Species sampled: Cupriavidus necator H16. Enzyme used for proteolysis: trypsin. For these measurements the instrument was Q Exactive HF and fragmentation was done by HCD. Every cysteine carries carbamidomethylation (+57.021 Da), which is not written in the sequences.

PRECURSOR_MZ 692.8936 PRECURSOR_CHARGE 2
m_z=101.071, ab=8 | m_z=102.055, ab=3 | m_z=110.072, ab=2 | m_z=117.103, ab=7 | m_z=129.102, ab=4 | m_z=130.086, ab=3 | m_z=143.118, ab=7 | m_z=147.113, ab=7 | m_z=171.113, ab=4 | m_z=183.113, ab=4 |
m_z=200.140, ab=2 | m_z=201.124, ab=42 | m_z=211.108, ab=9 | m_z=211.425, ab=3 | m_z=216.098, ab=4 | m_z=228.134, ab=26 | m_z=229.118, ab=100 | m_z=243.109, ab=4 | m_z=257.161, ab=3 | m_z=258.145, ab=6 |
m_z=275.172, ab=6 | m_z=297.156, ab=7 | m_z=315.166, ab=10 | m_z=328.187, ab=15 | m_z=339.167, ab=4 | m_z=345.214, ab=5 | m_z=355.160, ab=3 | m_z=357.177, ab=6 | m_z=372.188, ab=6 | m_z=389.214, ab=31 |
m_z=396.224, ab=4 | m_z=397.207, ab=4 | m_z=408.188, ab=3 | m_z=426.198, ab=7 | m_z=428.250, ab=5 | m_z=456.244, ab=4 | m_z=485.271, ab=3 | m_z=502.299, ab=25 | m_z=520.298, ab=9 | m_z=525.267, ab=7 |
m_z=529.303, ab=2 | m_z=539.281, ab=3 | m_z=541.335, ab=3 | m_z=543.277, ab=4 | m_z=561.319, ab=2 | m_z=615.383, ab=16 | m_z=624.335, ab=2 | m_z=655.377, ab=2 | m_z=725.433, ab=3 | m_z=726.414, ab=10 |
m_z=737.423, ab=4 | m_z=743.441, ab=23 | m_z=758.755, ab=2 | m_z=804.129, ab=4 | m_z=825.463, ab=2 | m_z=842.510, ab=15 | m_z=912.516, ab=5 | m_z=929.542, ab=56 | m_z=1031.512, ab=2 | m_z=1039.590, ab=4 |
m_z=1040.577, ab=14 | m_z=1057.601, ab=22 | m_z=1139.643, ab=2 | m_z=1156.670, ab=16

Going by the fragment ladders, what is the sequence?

Since the precursor at m/z 692.8936 has charge 2+, its neutral mass is 1383.773 Da.

Starting from water plus a proton (19.018), the y series reads from the C-terminus:
y1 147.113: +128.095 = K
y2 275.172: +128.059 = Q
y3 389.214: +114.042 = N
y4 502.299: +113.085 = L/I
y5 615.383: +113.084 = L/I
y6 743.441: +128.058 = Q
y7 842.510: +99.069 = V
y8 929.542: +87.032 = S
y9 1057.601: +128.059 = Q
y10 1156.670: +99.069 = V
Intact peptide (MH+) less the final y ion: 228.11 = a gap that could be D + L/I, or E + V, or M + P

b-ion ladder, read starting at the N-terminus, from a single proton (1.007):
b2 229.118: +228.111 = a gap that could be D + L/I, or E + V, or M + P
b3 328.187: +99.069 = V
b4 456.244: +128.057 = Q
b5 543.277: +87.033 = S

Combined: <228.111>VQSVQLLNQK. These steps give only the mass of each gap. L stands for leucine or isoleucine, which have the same mass.

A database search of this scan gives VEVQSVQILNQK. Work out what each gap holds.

228.111: VE, 228.111 by calculation
Peptide mass: 1383.772 Da (calculated).

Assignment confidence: very high, 99%
Peaks accounted for: 147.113: y1; 275.172: y2; 389.214: y3; 502.299: y4; 615.383: y5; 743.441: y6; 842.510: y7; 929.542: y8; 1057.601: y9; 529.303: y9^2; 1156.670: y10; 229.118: b2; 328.187: b3; 456.244: b4; 543.277: b5; 129.102: y1-18; 130.086: y1-17; 257.161: y2-18; 258.145: y2-17; 372.188: y3-17; 485.271: y4-17; 726.414: y6-17; 912.516: y8-17; 1039.590: y9-18; 1040.577: y9-17; 520.298: y9-18^2; 1139.643: y10-17; 211.108: b2-18; 525.267: b5-18; 624.335: b6-18; 201.124: a2; 428.250: a4; 200.140: internal VQ-28; 216.098: internal QS; 228.134: internal VQ; 243.109: internal NQ; 297.156: internal VQS-18; 315.166: internal VQS; 339.167: internal EVQ-18; 357.177: internal EVQ; 101.071: imm. Q; 102.055: imm. E